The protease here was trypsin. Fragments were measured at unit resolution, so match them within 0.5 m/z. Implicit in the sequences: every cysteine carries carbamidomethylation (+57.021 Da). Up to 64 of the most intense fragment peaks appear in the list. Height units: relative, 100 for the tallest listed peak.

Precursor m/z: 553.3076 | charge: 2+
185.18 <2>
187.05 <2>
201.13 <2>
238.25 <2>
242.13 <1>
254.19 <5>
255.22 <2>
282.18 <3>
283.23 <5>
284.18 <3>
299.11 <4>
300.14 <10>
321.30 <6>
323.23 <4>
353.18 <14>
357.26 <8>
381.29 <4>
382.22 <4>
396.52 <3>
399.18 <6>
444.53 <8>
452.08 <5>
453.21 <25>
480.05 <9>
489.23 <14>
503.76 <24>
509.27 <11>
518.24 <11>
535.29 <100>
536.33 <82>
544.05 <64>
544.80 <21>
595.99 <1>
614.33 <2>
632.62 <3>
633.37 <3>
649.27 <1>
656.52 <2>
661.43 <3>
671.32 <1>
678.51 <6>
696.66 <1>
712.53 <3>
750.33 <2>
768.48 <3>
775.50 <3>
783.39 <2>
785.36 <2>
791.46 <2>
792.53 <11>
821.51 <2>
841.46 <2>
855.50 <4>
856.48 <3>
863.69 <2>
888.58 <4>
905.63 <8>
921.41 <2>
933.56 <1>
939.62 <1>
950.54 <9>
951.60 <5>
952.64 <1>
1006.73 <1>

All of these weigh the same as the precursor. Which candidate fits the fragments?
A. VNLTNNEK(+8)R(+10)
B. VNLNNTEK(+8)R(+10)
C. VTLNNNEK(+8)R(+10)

C.

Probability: 0.99
Identified fragments: 185.18 [y1] | 321.30 [y2] | 444.53 [y7-H2O^2] | 453.21 [y7^2] | 503.76 [y8^2] | 544.05 [p-H2O^2] | 661.43 [y5-NH3] | 678.51 [y5] | 768.48 [b7-NH3] | 775.50 [y6-NH3] | 792.53 [y6] | 888.58 [y7-NH3] | 905.63 [y7]